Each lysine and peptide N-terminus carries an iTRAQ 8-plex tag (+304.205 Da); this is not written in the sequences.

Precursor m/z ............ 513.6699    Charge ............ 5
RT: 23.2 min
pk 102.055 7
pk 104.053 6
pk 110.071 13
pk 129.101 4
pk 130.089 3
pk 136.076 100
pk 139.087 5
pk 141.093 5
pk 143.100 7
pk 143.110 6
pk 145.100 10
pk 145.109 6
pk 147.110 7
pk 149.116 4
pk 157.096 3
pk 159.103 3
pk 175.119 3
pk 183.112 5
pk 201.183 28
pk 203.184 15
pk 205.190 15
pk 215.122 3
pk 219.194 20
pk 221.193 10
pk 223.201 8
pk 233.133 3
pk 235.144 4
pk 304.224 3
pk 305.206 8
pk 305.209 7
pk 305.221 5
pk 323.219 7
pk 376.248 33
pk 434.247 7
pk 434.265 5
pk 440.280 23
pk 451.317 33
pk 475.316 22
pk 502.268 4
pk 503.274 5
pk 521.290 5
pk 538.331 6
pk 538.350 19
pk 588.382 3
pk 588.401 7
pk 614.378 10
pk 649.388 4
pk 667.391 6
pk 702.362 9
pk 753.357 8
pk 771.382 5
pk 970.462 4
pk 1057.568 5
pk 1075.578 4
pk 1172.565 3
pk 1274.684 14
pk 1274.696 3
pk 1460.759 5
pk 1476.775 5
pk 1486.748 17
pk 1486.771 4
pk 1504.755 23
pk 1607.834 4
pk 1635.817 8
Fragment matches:
451.317 y1 +K
538.350 y2 +S
667.391 y3 +E
376.248 b1 +A
475.316 b2 +V
588.401 b3 +I
1274.684 b8
702.362 b9(2+) +E
1504.755 b10 +T
1635.817 b11 +M
649.388 y3-H2O
1486.748 b10-H2O
1476.775 a10
102.055 E immonium
104.053 M immonium
110.071 H immonium
136.076 Y immonium
305.209 intact tag
Suggested sequence: AVIHYRDDETMYVESK
Posterior probability: 99%
Monoisotopic mass: 2563.3202 Da
Bonds covered: 10 of 15
Protein match: Arp2/3 complex 34 kDa subunit (ARPC2, A0ABI7YXA9)
Position in protein: 142-157
Species: Felis catus
Measured neutral mass: 2563.313 Da
Order not fixed by the main ion series: H4-D8, Y12-V13

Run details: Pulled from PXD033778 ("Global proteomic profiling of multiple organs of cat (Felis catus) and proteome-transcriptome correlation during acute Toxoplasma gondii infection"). The sample originates from Felis catus. Experimental condition: time: 7 days post-infection. Digestion: trypsin. Data acquired on TripleTOF 5600.